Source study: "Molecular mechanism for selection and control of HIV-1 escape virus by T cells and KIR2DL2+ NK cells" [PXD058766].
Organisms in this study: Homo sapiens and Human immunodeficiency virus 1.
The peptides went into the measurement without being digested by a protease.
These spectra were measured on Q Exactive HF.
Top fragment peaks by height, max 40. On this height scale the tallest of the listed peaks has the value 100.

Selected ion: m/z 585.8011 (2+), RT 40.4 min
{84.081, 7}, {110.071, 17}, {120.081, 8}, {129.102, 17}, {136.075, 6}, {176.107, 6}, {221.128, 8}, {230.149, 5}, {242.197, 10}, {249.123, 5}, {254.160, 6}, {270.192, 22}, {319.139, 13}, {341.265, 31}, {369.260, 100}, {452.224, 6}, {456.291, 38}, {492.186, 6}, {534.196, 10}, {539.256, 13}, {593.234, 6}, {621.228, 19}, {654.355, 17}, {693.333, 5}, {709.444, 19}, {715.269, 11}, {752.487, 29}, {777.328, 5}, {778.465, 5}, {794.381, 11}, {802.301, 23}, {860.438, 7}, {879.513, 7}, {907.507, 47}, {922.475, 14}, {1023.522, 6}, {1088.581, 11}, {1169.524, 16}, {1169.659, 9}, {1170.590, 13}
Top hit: FTKTFVQHY (strong, 90%)
Chemical formula: C57H79N13O14; Share of listed intensity explained: 18%; Protein: E3 ubiquitin-protein ligase UBR3 (UBR3, Q6ZT12); Position in protein: 415-423; Order taken from the database: F5-Q7, H8-Y9
Fragment annotation:
* 319.14 = y2
* 693.33 = y5
* 794.38 = y6
* 922.48 = y7
* 1023.52 = y8
* 249.12 = b2
* 221.13 = a2
* 1170.59 = prec
* 84.08 = imm(K-NH3)
* 110.07 = imm(H)
* 120.08 = imm(F)
* 136.08 = imm(Y)